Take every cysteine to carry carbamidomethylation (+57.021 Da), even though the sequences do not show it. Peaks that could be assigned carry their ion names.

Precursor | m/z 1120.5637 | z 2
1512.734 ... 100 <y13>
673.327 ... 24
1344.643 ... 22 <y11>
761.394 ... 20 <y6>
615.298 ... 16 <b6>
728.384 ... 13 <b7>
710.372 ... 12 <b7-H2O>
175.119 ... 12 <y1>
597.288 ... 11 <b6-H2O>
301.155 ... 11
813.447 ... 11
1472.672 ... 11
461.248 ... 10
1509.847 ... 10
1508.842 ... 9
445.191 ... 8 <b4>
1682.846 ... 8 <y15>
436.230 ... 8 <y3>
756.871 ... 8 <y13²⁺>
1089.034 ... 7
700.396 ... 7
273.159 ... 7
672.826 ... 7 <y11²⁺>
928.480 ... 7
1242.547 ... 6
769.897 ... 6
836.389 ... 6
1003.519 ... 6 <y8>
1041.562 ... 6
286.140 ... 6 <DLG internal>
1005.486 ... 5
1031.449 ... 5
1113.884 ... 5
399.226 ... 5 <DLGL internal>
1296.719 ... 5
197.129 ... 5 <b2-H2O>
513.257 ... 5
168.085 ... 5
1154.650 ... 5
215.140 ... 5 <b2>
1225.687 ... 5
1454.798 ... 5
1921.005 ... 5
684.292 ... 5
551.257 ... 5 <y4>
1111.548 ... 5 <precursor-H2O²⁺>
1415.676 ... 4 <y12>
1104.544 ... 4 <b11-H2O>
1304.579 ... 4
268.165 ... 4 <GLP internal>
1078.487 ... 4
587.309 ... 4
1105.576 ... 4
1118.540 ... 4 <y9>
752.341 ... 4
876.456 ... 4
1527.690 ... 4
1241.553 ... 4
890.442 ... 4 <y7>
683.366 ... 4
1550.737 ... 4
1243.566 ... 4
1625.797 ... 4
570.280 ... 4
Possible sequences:
1. LTDDLGLPAPEDLEPIDFNR (secure)
Molecular formula: C99H154N24O35
Mass error: +5.4 ppm
Intensity explained: 55%
Bond coverage: 14 of 19
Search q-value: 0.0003
Neutral mass: 2239.113 Da
Order taken from the database: L1-T2, P10-E11, P15-I16, F18-N19

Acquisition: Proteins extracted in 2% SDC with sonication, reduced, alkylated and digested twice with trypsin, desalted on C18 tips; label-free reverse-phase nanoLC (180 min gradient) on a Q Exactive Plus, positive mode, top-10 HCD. Sample conditions: organism: Synechococcus; treatment: cyanophage infection. Protease used: trypsin. For these spectra the fragmentation method was HCD.